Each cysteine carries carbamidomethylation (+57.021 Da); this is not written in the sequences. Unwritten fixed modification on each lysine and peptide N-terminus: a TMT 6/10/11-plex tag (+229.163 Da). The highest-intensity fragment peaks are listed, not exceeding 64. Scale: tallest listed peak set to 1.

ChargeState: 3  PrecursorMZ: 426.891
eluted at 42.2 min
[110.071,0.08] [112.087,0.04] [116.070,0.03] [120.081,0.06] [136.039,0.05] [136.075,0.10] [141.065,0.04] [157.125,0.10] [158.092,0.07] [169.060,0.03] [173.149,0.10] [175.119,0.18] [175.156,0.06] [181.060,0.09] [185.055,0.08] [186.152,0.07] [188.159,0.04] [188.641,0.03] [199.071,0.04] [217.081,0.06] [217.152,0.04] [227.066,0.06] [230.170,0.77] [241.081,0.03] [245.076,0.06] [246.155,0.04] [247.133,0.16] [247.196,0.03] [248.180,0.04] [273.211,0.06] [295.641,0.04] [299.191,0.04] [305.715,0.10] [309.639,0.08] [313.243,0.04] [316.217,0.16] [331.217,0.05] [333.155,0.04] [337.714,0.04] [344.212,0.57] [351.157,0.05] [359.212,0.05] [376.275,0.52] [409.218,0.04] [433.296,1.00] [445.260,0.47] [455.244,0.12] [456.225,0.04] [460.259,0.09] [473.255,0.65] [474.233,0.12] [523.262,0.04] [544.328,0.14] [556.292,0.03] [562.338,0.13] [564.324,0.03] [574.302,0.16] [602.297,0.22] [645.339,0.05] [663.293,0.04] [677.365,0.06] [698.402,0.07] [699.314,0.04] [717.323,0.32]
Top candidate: NEEDEGK (confidence 95%)
Mods: only the fixed ones
Monoisotopic mass: 1277.6505 Da
Share of listed intensity explained: 68%
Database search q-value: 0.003
Protein match: Isoform 2 of Heterogeneous nuclear ribonucleoprotein D0 (HNRNPD, Q14103-2)
Organism: Homo sapiens
Measured neutral mass: 1277.651 Da
Peak labels: y1 376.275, y1^2 188.641, y2 433.296, y2^2 217.152, y3 562.338, y4 677.365, b1 344.212, b2 473.255, b3 602.297, b4 717.323, y3-18 544.328, b2-18 455.244, b2-17 456.225, b4-18 699.314, a1 316.217, a2 445.260, a3 574.302, internal-ED-28 217.081, internal-ED-18 227.066, internal-ED 245.076, whole tag 230.170

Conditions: Organism: Homo sapiens. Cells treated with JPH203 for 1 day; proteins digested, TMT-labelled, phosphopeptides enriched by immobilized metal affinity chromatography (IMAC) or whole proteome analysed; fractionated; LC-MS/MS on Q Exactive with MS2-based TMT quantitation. Sample details: strain: KKU-055; material: biliary tract cancer cells; extract: whole proteome. Proteins were proteolysed with trypsin. Which instrument? Q Exactive.